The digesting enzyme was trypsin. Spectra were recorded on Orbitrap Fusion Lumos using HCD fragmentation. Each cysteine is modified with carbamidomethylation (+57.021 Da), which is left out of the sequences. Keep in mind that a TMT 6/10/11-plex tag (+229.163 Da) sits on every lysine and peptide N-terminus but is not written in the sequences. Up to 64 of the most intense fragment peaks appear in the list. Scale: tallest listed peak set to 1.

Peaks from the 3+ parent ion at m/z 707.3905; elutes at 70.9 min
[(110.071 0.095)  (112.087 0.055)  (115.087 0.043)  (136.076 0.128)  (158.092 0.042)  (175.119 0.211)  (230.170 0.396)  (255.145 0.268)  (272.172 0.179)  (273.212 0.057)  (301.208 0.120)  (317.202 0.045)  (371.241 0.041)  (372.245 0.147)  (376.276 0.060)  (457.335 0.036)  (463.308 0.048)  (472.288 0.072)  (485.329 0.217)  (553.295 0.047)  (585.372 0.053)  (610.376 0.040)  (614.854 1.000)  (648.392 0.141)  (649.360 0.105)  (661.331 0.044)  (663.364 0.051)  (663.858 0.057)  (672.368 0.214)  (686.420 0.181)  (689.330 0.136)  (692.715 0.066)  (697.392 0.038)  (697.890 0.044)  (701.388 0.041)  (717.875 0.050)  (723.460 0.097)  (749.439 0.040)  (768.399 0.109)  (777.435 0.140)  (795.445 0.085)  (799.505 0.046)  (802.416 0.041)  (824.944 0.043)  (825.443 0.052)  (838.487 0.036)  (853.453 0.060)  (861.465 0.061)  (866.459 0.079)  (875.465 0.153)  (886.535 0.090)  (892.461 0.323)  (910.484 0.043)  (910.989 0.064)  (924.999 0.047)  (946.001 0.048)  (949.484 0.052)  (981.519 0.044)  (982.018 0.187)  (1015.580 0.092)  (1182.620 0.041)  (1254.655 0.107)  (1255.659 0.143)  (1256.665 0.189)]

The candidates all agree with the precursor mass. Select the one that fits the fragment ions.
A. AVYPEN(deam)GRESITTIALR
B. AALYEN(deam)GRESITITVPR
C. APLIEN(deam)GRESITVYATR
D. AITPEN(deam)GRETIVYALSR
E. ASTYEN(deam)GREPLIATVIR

B.

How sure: 99%
Fragment assignments: Imm-R-NH3 112.087; Imm-Y 136.076; y(1)-NH3 158.092; y(1) 175.119; whole tag 230.170; y(2)-NH3 255.145; y(2) 272.172; a(1) 273.212; b(1) 301.208; y(3) 371.241; b(2) 372.245; a(3) 457.335; y(4) 472.288; b(3) 485.329; b(8)²⁺ 553.295; y(5) 585.372; y(11)²⁺ 614.854; b(4) 648.392; b(10)²⁺ 661.331; y(12)-H2O²⁺ 663.364; y(12)-NH3²⁺ 663.858; y(12)²⁺ 672.368; y(6) 686.420; p-H2O³⁺ 701.388; b(11)²⁺ 717.875; a(5) 749.439; b(12)²⁺ 768.399; b(5) 777.435; y(7) 799.505; b(13)²⁺ 824.944; b(13)²⁺ iso1 825.443; b(14)-H2O²⁺ 866.459; b(14)²⁺ 875.465; y(8) 886.535; b(6) 892.461; y(16)²⁺ 910.484; y(16)²⁺ iso1 910.989; b(15)²⁺ 924.999; b(7) 949.484; y(9) 1015.580